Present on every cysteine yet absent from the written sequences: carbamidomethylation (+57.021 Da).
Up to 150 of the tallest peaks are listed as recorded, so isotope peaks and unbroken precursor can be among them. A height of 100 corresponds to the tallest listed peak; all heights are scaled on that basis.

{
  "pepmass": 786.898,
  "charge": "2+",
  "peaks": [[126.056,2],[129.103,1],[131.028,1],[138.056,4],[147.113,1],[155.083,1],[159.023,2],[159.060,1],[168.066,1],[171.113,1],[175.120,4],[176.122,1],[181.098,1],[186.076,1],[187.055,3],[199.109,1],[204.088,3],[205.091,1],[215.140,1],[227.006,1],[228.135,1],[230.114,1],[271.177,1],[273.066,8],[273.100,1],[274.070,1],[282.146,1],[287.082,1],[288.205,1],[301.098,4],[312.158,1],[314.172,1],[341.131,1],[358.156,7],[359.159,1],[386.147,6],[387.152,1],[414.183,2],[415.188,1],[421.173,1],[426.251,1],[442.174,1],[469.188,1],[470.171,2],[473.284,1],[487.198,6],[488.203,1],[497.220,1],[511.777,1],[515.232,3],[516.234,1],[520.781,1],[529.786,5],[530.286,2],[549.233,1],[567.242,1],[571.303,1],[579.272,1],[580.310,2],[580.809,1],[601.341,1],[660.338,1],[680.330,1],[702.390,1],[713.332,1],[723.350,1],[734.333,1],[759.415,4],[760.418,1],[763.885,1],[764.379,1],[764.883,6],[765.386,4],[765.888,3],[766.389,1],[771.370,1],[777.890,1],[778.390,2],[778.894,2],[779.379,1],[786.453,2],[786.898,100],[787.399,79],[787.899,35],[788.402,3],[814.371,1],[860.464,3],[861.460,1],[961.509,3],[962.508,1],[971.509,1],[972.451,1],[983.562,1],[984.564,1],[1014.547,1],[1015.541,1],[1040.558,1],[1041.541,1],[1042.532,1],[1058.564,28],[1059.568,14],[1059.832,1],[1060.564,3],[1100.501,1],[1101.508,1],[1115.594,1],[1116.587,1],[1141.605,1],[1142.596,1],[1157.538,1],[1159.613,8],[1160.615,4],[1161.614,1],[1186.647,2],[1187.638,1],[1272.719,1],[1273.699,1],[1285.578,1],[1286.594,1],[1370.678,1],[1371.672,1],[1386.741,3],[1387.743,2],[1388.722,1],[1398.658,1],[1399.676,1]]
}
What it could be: unidentified
Observed mass: 1571.781 Da

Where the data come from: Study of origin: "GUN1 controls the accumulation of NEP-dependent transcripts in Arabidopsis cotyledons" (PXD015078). The biological source of the sample is Arabidopsis thaliana. Conditions of this sample: strain: Col-0; genotype: wild type; material: seedlings (cotyledons); treatment: lincomycin; time: 6 days after sowing; extract: soluble protein fraction. Digestion of the proteins employed trypsin. Instrument used: Q Exactive.